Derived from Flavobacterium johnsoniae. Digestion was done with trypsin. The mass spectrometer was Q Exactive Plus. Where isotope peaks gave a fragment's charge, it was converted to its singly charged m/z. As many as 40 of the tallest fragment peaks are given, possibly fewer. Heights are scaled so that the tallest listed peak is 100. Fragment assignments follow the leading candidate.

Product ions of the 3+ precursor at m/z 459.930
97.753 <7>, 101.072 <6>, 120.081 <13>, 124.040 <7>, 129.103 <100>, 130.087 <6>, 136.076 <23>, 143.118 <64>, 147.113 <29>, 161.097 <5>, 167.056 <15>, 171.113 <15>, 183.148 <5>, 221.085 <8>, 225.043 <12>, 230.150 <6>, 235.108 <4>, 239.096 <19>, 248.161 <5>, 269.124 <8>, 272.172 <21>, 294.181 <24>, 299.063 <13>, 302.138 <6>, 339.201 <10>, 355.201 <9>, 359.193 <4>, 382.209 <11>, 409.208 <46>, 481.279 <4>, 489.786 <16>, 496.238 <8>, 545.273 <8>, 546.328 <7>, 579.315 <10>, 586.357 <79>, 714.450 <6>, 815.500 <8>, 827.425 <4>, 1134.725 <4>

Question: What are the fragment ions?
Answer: y1 = 147.113; y2 = 248.161; y5 = 586.357; y6 = 714.450; y7 = 815.500; y8(2+) = 489.786; y9(2+) = 546.328; y1-H2O = 129.103; y1-NH3 = 130.087; y2-H2O = 230.150; y3-NH3 = 359.193; b3-H2O = 269.124; b4-H2O = 382.209; b5-H2O = 545.273; a1 = 101.072; internal-PIQ = 339.201; immonium Y = 136.076

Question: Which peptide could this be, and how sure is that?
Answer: QSALYTKPIQTK
Assignment confidence: 0.99
Next best: n/a

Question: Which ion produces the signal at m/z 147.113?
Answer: m/z: 147.113 | Ion: y1 | Description: the last residue (K), charge 1+

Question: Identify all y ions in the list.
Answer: y1, y2, y5, y6, y7, y8 and y9.

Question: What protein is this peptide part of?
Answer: beta-N-acetylhexosaminidase (SAMN05444388_102368, A0A1M5J3F4), residues 560 to 571.

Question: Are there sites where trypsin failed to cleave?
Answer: Missed sites: 0.